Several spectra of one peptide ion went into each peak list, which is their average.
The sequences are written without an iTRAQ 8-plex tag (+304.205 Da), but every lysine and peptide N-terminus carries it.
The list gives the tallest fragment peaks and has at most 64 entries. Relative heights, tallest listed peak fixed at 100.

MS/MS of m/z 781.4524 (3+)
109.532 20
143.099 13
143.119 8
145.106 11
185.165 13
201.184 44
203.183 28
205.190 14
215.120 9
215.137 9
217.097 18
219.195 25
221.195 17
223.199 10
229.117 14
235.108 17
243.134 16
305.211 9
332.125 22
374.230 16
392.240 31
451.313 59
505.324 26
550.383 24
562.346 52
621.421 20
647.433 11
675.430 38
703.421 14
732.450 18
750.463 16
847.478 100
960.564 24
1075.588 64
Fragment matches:
451.313  y1
550.383  y2
621.421  y3
750.463  y4
392.240  b1
505.324  b2
562.346  b3
675.430  b4
732.450  b5
847.478  b6
960.564  b7
1075.588  b8
647.433  a4
215.137  IE-CO internal
217.097  FS-H2O internal
229.117  DL internal
235.108  FS internal
243.134  IE internal
305.211  intact tag
First choice: SLGLGDLDFSAVIEAVK
Conf.: 99%
Alternative assignments: nothing close
Calculated mass: 2341.3354 Da
Taxon: Arabidopsis thaliana

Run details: The sample derives from Arabidopsis thaliana. MS2 fragmentation method: HCD.